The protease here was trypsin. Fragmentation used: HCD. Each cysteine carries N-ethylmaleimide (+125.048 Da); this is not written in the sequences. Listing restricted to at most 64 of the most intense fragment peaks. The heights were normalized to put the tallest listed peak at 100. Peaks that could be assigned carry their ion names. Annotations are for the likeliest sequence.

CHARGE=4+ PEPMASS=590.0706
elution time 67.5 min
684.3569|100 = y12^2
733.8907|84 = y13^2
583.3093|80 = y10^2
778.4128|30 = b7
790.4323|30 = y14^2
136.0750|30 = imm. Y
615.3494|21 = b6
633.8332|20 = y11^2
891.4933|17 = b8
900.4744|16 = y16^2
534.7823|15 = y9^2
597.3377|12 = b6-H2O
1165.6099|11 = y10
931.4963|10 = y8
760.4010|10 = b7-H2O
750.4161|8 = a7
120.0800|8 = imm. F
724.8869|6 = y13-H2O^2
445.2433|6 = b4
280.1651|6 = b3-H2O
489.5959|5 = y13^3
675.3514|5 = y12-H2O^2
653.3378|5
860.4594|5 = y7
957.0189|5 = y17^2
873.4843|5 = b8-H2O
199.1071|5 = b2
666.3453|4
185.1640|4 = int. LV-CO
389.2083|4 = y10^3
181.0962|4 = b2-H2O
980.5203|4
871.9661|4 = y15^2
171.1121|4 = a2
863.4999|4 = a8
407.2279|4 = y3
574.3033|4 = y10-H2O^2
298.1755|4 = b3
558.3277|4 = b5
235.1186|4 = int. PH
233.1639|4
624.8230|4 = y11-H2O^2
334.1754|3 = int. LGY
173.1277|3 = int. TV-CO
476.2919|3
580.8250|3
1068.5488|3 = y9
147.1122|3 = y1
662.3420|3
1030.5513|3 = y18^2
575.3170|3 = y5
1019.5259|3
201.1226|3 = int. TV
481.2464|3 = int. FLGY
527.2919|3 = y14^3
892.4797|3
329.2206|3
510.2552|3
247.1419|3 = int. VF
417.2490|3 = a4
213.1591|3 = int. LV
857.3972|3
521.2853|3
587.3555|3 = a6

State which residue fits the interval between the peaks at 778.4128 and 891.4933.
A gap of 113.0805 fits leucine or isoleucine (L/I), residue mass 113.0841.

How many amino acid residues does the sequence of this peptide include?
Residue count: 21.

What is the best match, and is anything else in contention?
#1 PTVFLGYLVTTPHAERPAPYK - 99%

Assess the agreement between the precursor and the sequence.
Referenced to the computed m/z of 590.0718, the error is -2.0 ppm.

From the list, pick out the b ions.
b2, b3, b4, b5, b6, b7 and b8.

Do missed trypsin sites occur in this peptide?
No.

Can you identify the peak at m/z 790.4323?
The annotation at m/z 790.4323 is y14^2, which stands for the last 14 residues (LVTTPHAERPAPYK), charge 2+.